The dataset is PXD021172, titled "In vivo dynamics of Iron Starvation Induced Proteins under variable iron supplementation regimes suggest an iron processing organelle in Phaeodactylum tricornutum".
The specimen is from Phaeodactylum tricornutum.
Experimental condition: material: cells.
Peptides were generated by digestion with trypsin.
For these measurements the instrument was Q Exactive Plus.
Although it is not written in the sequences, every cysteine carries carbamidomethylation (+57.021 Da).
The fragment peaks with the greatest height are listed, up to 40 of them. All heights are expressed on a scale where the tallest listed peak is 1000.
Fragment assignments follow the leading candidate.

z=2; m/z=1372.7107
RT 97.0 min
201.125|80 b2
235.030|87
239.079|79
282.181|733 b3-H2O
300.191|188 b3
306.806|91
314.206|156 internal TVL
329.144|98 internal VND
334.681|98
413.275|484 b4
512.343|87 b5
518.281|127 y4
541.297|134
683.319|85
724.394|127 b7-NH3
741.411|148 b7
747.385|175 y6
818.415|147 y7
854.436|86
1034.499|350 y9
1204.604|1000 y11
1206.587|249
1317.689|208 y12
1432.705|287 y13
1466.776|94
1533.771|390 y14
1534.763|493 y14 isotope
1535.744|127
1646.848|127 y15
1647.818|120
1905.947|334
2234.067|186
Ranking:
#1 VTVLVNDVEELTDIGLSEATQELEK: 99%
PTMs: none
Monoisotopic mass: 2743.4015 Da
Error: +1.9 ppm
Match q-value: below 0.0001
Source protein: ATP synthase epsilon chain, chloroplastic (atpE, A0T0D1)
Position in protein: 74-98
Taxon: Phaeodactylum tricornutum
Order not shown by the fragments: V1-T2, N6-D7, V8-E10, G15-L16, S17-E18, T20-Q21, E22-K25